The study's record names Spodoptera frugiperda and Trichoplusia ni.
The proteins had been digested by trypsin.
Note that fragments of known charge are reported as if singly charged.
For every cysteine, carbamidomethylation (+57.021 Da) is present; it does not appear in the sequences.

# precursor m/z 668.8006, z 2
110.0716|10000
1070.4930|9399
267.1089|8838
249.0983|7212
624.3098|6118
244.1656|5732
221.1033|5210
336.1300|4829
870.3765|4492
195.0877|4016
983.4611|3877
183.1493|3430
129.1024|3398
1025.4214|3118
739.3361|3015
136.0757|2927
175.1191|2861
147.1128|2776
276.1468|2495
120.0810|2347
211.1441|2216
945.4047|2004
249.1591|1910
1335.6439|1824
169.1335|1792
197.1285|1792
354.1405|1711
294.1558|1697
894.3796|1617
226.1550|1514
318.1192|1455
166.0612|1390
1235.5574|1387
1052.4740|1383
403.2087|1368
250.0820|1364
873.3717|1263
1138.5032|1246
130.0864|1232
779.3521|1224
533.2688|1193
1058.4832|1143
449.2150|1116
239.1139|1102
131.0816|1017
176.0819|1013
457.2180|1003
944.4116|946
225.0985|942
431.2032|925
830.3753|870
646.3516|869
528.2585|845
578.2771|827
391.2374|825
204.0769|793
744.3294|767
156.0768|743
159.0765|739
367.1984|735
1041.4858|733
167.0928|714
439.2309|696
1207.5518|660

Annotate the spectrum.
175.12 is y1 +R, 439.23 is y3 +YT, 624.31 is y5 +AN, 739.34 is y6 +D, 870.38 is y7 +M, 983.46 is y8 +L, 1070.49 is y9 +S, 1207.55 is y10 +H, 267.11 is b2 +EH, 354.14 is b3 +S, 1052.47 is y9-H2O, 249.10 is b2-H2O, 336.13 is b3-H2O, 449.22 is b4-H2O, 239.11 is a2, 225.10 is internal HS, 110.07 is immonium H, 136.08 is immonium Y

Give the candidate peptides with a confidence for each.
EHSLMDANYTR (firm, 99%)